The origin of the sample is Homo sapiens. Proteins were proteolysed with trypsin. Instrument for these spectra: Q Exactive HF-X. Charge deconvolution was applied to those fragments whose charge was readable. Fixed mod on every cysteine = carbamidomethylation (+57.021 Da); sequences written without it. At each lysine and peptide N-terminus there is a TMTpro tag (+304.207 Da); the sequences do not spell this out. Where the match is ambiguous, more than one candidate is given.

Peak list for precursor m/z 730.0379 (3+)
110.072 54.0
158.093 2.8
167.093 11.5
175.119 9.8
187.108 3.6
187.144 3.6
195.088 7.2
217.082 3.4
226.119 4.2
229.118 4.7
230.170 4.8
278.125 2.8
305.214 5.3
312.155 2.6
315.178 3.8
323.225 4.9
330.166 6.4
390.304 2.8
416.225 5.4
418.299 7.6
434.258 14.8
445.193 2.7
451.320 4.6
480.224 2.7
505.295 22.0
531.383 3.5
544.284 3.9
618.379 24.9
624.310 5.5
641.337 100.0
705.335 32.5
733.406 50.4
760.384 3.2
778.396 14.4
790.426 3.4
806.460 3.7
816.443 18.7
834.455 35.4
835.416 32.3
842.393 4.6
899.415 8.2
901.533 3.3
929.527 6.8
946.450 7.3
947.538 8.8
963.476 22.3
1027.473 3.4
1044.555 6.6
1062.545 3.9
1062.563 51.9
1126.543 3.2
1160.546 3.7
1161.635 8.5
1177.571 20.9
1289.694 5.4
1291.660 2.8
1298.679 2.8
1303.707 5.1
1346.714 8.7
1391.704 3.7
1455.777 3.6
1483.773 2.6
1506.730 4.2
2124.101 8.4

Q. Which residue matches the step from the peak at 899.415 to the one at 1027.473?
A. The spacing of 128.058 matches glutamine (Q), whose residue mass is 128.059.

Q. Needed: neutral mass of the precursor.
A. The m/z less the proton mass (1.00728), all multiplied by 3, is 2187.092 Da.

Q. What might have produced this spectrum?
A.
- EALDTIDVQGHPQTGM(+15.99)R 99%

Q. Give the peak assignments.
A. Imm-H = 110.072, y1-NH3 = 158.093, int. GH-CO = 167.093, y1 = 175.119, int. GH = 195.088, int. DT = 217.082, int. PQ = 226.119, int. LD = 229.118, whole tag = 305.214, int. LDT-H2O = 312.155, y3-CH4SO = 315.178, int. LDT = 330.166, y4-CH4SO = 416.225, b1 = 434.258, int. DTID = 445.193, y4 = 480.224, b2 = 505.295, y5-CH4SO = 544.284, b3 = 618.379, y6-CH4SO = 641.337, y6 = 705.335, b4 = 733.406, y7-CH4SO = 778.396, a5 = 806.460, b5-H2O = 816.443, b5 = 834.455, y8-CH4SO = 835.416, y7 = 842.393, y8 = 899.415, b6-H2O = 929.527, b6 = 947.538, y9-CH4SO = 963.476, y9 = 1027.473, b7-H2O = 1044.555, y10-CH4SO = 1062.545, b7 = 1062.563, y10 = 1126.543, b8 = 1161.635, y11-CH4SO = 1177.571, b9 = 1289.694, b10 = 1346.714, y13-CH4SO = 1391.704, a11 = 1455.777, b11 = 1483.773, y14-CH4SO = 1506.730

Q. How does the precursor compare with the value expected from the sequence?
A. Theoretical m/z 730.0378; mass error +0.2 ppm.

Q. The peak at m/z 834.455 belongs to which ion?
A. What appears at m/z 834.455 is b5, namely the first 5 residues (EALDT), charge 1+.